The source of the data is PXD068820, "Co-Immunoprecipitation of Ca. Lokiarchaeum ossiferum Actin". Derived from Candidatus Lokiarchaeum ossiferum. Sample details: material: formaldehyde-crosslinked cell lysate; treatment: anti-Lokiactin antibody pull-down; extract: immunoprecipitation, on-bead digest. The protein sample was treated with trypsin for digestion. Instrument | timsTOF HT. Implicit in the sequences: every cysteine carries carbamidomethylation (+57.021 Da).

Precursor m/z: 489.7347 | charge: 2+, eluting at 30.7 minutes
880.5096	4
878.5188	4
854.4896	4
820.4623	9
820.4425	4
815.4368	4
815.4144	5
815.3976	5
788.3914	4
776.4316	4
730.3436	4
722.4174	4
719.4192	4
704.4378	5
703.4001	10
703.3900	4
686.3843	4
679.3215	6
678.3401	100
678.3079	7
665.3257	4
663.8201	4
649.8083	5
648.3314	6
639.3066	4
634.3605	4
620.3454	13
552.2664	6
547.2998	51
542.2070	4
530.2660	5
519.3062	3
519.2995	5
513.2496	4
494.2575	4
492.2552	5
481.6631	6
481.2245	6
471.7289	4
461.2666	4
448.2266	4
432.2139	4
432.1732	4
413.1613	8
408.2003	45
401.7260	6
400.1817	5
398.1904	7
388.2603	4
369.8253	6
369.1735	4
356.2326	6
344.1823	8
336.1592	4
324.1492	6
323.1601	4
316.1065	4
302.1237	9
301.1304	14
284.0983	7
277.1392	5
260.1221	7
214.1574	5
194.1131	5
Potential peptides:
  YHMDTRR	favoured
Measured neutral mass: 977.455 Da
Explained peaks:
301.1304	b2
408.2003	y6^2
432.1732	b3
481.2245	p-17^2
530.2660	y4-17
547.2998	y4
678.3401	y5
815.3976	y6